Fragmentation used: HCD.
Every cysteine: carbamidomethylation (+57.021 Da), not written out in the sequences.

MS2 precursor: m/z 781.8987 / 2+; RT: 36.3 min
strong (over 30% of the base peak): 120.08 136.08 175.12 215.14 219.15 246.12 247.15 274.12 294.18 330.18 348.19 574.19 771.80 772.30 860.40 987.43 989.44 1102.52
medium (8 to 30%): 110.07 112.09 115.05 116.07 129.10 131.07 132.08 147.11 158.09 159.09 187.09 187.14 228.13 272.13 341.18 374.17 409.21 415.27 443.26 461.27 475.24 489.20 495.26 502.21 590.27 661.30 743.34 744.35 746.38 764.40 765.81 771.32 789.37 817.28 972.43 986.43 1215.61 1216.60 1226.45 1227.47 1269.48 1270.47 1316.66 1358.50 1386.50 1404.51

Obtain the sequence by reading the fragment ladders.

With m/z 781.8987 and charge 2+, the precursor has a neutral mass of 1561.783 Da.

The y series goes from the C-terminus, and its starting value is water plus a proton (19.018):
y1 175.12: +156.10 = R
y3 475.24: +300.12 = perhaps H + Y, or N + W (order unknown)
y4 590.27: +115.03 = D
y5 661.30: +71.03 = A
y6 789.37: +128.07 = Q
y7 860.40: +71.03 = A
y8 989.44: +129.04 = E
y9 1102.52: +113.08 = L/I
y10 1215.61: +113.09 = L/I
y11 1316.66: +101.05 = T
Gap between the last y ion and the whole peptide (MH+): 246.13 = perhaps F + V (order unknown)

b series read N-terminus first; origin at a proton (1.007):
b2 247.15: +246.14 = perhaps F + V (order unknown)
b3 348.19: +101.04 = T
b4 461.27: +113.08 = L/I

The steps fix {246.14}TLLEAQAD{300.12}R, where a mass stands for residues that they leave open. L = Leu or Ile.

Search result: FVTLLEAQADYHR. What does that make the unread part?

246.14: FV, 246.137 by calculation
300.12: YH, 300.122 by calculation
The peptide's calculated mass is 1561.789 Da.

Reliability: very high, 99%
Annotation: 175.12 -> y1, 475.24 -> y3, 590.27 -> y4, 661.30 -> y5, 789.37 -> y6, 860.40 -> y7, 989.44 -> y8, 1102.52 -> y9, 1215.61 -> y10, 1316.66 -> y11, 247.15 -> b2, 348.19 -> b3, 461.27 -> b4, 158.09 -> y1-NH3, 972.43 -> y8-NH3, 330.18 -> b3-H2O, 443.26 -> b4-H2O, 219.15 -> a2, 187.14 -> TL-CO internal, 215.14 -> TL internal, 110.07 -> H immonium, 112.09 -> R-NH3 immonium, 120.08 -> F immonium, 136.08 -> Y immonium